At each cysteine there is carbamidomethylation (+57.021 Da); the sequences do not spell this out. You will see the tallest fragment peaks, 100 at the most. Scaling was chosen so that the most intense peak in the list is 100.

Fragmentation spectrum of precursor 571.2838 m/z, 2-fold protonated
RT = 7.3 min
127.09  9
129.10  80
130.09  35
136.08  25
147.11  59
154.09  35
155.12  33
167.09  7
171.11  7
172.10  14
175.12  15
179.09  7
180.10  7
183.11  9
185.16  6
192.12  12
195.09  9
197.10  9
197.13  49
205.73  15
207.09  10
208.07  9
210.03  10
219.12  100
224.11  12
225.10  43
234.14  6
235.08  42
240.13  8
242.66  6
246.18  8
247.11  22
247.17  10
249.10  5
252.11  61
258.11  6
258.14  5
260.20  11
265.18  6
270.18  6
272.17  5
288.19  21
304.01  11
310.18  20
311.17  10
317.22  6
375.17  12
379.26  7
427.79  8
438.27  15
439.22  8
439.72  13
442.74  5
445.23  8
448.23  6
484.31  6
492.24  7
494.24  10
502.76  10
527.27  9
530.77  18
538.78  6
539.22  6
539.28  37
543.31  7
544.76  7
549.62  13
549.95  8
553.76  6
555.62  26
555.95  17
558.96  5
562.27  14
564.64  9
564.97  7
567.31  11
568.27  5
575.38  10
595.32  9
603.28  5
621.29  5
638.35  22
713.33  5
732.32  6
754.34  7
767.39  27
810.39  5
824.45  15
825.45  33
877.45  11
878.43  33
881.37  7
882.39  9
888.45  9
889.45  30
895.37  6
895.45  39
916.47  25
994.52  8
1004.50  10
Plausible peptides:
  M(+15.99)VQEAEKYK [99%]
PTMs: oxidation on M1; Chemical formula: C49H80N12O17S; Theoretical neutral mass: 1140.5485 Da; Backbone bonds with an ion: 8 of 8; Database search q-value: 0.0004; Precursor neutral mass: 1140.553 Da; Residues whose order the peaks leave open: none
Identified fragments: 129.10 (y1-H2O), 130.09 (y1-NH3), 136.08 (imm(Y)), 147.11 (y1), 183.11 (b2-CH4SO), 219.12 (a2), 247.11 (b2), 310.18 (y2), 311.17 (b3-CH4SO), 375.17 (b3), 438.27 (y3), 439.22 (y7-H2O(2+)), 439.72 (y7-NH3(2+)), 448.23 (y7(2+)), 492.24 (AEKY internal), 539.28 (prec-CH4SO(2+)), 567.31 (y4), 638.35 (y5), 767.39 (y6), 877.45 (y7-H2O), 878.43 (y7-NH3), 895.45 (y7), 994.52 (y8)

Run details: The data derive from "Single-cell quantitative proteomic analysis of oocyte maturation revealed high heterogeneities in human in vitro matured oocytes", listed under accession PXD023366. The biological source of the sample is Homo sapiens. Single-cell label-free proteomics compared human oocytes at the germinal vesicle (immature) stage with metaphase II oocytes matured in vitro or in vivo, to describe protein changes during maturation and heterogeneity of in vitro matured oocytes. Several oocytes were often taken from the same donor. Sample details: material: oocyte (single cell); time: metaphase II; treatment: in vivo maturation. Proteins were proteolysed with trypsin. The instrument was Q Exactive HF, and the fragmentation method was HCD.